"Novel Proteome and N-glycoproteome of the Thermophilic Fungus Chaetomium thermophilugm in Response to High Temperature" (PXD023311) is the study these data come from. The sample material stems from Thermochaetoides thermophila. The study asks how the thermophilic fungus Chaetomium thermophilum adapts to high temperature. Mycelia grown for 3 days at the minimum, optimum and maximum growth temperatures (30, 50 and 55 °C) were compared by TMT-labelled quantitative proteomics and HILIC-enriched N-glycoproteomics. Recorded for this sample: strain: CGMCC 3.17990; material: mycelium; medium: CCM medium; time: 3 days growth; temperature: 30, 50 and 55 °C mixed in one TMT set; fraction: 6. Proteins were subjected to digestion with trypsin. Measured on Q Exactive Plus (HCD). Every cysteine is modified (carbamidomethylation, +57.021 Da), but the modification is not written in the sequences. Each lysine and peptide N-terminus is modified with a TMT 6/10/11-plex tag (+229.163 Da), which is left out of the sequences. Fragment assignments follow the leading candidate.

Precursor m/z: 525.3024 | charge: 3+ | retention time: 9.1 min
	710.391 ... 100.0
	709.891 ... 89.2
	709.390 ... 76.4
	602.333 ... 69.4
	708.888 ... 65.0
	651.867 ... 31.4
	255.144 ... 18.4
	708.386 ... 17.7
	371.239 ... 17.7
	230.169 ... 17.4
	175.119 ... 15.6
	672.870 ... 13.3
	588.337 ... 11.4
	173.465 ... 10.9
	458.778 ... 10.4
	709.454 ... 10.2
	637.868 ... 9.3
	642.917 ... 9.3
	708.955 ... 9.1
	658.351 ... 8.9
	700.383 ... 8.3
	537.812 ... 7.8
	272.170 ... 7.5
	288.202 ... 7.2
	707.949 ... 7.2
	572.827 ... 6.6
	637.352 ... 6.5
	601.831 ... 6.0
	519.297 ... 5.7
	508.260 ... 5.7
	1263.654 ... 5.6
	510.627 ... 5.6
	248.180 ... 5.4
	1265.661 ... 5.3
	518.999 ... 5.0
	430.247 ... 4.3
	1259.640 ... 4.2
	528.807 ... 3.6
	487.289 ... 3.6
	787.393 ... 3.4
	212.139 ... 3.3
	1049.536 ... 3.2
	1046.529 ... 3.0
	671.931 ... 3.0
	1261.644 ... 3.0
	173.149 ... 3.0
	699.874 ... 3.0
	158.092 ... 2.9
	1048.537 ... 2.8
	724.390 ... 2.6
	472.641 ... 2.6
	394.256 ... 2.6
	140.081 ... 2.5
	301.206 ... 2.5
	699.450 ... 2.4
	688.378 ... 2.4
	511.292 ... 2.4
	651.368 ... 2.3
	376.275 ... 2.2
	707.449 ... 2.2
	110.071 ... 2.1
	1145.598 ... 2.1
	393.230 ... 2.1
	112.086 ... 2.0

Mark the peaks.
175.119 (y1) | 272.170 (y2) | 371.239 (y3) | 658.351 (y6) | 787.393 (y7) | 572.827 (y8²⁺) | 637.352 (y9²⁺) | 301.206 (b1) | 430.247 (b2) | 394.256 (b3²⁺) | 458.778 (b4²⁺) | 487.289 (b5²⁺) | 537.812 (b6²⁺) | 602.333 (b7²⁺) | 651.867 (b8²⁺) | 158.092 (y1-NH3) | 255.144 (y2-NH3) | 528.807 (b6-H2O²⁺) | 519.297 (p-H2O³⁺) | 112.086 (imm R-NH3) | 230.169 (whole tag)

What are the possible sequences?
AEKEGTEVPR
Estimated probability: 99%

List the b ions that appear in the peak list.
b1, b2, b3, b4, b5, b6, b7 and b8.

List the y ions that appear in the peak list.
y1, y2, y3, y6, y7, y8 and y9.

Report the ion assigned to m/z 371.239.
Identity of m/z 371.239: y3 - the last 3 residues (VPR), charge 1+.

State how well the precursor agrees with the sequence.
The error is -1.5 ppm, given a calculated m/z of 525.3032.